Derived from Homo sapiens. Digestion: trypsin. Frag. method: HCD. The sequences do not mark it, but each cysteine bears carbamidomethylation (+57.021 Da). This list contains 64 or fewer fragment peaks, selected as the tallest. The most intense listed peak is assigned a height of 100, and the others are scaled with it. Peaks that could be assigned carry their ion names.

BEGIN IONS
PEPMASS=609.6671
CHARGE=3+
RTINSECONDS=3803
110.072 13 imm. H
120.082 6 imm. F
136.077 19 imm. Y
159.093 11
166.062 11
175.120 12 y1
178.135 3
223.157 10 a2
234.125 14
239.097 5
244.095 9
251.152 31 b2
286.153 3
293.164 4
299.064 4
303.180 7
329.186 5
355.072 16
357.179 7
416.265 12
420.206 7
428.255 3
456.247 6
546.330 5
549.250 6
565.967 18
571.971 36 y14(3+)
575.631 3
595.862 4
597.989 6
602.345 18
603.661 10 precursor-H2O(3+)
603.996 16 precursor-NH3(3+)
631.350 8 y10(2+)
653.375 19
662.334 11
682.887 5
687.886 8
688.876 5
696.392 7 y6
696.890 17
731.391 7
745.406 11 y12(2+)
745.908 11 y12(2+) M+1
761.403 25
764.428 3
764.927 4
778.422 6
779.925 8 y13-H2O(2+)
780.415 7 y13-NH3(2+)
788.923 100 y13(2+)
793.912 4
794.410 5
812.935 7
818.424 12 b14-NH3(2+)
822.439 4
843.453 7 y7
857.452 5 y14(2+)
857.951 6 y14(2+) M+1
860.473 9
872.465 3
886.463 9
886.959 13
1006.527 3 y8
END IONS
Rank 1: LHSLDRVYFGGFFIR
Confidence: 0.99
Elemental formula: C88H127N23O20; Monoisotopic mass: 1825.9628 Da; Precursor mass error: +9.1 ppm; Share of listed intensity explained: 49%; Cleavages seen: 8 of 14